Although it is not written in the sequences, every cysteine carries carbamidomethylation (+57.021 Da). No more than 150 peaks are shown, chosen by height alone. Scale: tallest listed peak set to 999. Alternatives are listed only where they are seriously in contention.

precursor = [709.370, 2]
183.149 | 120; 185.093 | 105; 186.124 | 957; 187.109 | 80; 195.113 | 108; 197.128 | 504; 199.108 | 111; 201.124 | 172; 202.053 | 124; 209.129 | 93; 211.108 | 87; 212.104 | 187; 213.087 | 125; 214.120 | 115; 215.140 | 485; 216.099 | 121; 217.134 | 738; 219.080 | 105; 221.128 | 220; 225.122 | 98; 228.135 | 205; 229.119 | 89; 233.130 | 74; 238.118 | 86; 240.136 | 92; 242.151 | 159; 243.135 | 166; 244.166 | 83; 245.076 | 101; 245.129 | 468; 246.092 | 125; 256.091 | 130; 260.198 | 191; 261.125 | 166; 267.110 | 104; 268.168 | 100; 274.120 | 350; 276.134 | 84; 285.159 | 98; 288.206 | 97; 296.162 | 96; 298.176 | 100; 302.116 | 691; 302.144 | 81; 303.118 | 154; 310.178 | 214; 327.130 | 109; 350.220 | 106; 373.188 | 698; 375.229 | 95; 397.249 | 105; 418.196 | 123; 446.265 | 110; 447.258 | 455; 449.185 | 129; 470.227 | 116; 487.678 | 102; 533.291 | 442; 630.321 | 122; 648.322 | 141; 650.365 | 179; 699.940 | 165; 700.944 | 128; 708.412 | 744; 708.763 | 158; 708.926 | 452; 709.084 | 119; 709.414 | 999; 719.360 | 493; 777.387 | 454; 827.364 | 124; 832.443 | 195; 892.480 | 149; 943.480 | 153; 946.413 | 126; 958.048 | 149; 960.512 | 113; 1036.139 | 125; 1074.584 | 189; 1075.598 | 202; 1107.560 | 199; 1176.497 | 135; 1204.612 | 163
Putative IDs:
* NVPFQLADSALDK, probability 0.99
Mods: none; Chemical formula: C63H100N16O21; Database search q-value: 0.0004
Peak annotations: 186.124 a2, 214.120 b2, 373.188 int(PFQ), 375.229 y3, 446.265 y4, 533.291 y5, 630.321 y6-H2O, 648.322 y6, 719.360 y7, 832.443 y8, 943.480 y9-NH3, 960.512 y9, 1107.560 y10, 1204.612 y11

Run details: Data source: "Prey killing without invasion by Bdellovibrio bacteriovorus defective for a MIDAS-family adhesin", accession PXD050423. Sample conditions: organism: Escherichia coli prey with Bdellovibrio bacteriovorus predator; strain: B. bacteriovorus HD100 Δbd0875 on E. coli S17-1; material: empty bdelloplasts enriched by Percoll gradient; genotype: predator deletion of bd0875 (MIDAS adhesin). Proteolysis: trypsin. Tandem mass spectra were obtained on Q Exactive by means of HCD fragmentation.